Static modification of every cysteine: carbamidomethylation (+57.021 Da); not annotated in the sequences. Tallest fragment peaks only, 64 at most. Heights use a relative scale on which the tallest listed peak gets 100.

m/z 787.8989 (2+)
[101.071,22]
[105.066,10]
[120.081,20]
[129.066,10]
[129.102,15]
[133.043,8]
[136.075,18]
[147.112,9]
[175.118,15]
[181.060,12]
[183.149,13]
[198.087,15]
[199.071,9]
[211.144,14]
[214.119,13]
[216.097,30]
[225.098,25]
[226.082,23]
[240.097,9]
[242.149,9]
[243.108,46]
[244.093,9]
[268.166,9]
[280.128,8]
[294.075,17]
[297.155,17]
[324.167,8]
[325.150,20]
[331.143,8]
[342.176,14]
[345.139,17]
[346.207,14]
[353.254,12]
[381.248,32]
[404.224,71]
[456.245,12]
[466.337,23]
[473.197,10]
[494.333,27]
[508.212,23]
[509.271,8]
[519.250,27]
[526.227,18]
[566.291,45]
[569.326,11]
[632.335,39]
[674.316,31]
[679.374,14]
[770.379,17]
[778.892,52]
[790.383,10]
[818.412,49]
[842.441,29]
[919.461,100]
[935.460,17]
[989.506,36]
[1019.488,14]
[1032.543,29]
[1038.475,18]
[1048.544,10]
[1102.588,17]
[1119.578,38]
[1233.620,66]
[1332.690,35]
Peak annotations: y1 +K at 147.112, y3 +AQ at 346.207, y4 +Y at 509.271, y5 +G at 566.291, y6 +I at 679.374, y7 +Y at 842.441, y8 +F at 989.506, y9 +L at 1102.588, b2 +TN at 216.097, b3 +E at 345.139, b4 +Q at 473.197, y1-H2O at 129.102, b2-H2O at 198.087, b2-NH3 at 199.071, prec-H2O++ at 778.892, imm(Q) at 101.071, imm(F) at 120.081, imm(Y) at 136.075
Putative IDs:
1. TNEQLFYIGYAQK, probability 99%
Formula: C73H107N17O22
Calculated mass: 1573.7777 Da
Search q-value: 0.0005
From protein: Endothelin-converting enzyme 1-like (LOC116308221, A0A6P8J499)
Peptide ends: one end was not made by the enzyme

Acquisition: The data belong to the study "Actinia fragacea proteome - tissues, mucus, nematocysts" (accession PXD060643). Sample origin: Actinia fragacea. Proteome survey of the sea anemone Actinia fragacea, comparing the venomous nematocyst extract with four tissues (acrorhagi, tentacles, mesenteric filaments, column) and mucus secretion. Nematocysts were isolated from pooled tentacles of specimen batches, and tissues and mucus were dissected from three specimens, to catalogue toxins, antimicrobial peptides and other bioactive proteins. Experimental condition: extract: SDT buffer protein extract, trypsin digest. Protein cleavage by trypsin. Spectra from Q Exactive HF.